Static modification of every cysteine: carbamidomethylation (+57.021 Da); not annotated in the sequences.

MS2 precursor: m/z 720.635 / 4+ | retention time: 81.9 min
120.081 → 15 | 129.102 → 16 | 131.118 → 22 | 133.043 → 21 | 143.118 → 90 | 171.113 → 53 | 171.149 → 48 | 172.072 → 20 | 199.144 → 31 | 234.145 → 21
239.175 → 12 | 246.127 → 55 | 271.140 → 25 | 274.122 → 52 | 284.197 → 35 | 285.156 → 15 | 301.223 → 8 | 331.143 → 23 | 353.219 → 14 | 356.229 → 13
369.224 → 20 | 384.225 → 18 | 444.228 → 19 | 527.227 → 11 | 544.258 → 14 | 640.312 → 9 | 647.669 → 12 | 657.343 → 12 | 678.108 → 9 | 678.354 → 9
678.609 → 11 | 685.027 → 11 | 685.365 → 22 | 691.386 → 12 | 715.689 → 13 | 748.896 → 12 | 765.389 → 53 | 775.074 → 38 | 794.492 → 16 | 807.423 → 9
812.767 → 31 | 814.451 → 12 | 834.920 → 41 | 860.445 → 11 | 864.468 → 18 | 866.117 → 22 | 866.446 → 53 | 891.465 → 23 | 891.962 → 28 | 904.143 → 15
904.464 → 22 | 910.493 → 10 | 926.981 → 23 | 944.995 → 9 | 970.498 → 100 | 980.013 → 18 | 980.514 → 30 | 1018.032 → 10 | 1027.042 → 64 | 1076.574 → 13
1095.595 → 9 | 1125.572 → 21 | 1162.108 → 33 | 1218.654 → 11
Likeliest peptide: GLLCLGNVISALGDDKKGGFVPYRDSK
Probability: 99%
Theoretical neutral mass: 2878.5011 Da
Matched intensity: 73%
Explained peaks:
120.081: imm. F
129.102: y1-H2O
133.043: imm. C(cam)
143.118: a2
171.113: b2
172.072: internal-GN
234.145: y2
246.127: internal-LC-CO
271.140: internal-GNV
274.122: internal-LC
284.197: b3
285.156: internal-LGN
331.143: internal-CLG
384.225: internal-LGNV
444.228: b4
678.108: y25++++
678.354: y25++++ 13C
678.609: y25++++ 13C2
685.027: y19+++
685.365: y19+++ 13C
691.386: y12++
748.896: y13++
765.389: y6
775.074: y22+++
812.767: y23+++
834.920: y15++
866.117: y24+++
866.446: y24+++ 13C
891.465: y16++
891.962: y16++ 13C
926.981: y17++
970.498: y18++
1018.032: y19-H2O++
1027.042: y19++
1076.574: y20++
1125.572: y10
1162.108: y22++
1218.654: y23++

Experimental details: This sample is of Homo sapiens origin. Experimental condition: extract: whole proteome; method: triplex SILAC (light/medium/heavy), basic reversed-phase fractionation, Q Exactive; silac mix: light DMSO, medium lenalidomide 1 uM, heavy lenalidomide 10 uM; fraction: 10. Cleavage enzyme: trypsin. Fragmentation = HCD.